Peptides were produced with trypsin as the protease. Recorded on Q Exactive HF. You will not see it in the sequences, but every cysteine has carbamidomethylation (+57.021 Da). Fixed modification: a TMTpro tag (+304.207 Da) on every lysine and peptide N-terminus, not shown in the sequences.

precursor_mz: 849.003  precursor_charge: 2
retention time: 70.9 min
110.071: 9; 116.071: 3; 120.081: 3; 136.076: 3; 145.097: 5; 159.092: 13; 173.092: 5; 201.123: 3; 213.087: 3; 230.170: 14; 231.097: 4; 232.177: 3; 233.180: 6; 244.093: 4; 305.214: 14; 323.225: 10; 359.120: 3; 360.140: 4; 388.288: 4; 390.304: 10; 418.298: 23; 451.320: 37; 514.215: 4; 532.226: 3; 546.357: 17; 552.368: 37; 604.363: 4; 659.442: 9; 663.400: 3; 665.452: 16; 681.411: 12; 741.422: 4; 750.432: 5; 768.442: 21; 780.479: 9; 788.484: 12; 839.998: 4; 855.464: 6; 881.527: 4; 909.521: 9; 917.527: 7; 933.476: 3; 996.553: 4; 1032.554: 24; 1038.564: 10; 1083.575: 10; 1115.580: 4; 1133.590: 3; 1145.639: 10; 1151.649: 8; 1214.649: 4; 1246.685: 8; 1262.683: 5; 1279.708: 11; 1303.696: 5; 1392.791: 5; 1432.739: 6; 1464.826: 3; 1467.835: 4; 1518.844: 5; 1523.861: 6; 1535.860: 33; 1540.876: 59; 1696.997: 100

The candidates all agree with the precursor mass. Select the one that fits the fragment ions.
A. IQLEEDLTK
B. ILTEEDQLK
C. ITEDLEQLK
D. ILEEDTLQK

Chosen: A (IQLEEDLTK). Matched fragment ions of the b and y series: 16 for A, 5 for B, 5 for C and 4 for D.

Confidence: 99%
Fragment annotation: 451.320 (y1+) | 552.368 (y2+) | 665.452 (y3+) | 780.479 (y4+) | 909.521 (y5+) | 1038.564 (y6+) | 1151.649 (y7+) | 1279.708 (y8+) | 418.298 (b1+) | 546.357 (b2+) | 659.442 (b3+) | 788.484 (b4+) | 917.527 (b5+) | 1032.554 (b6+) | 1145.639 (b7+) | 1246.685 (b8+) | 1262.683 (y8-NH3+) | 390.304 (a1+) | 839.998 (parent-H2O++) | 1696.997 (parent+) | 305.214 (whole tag)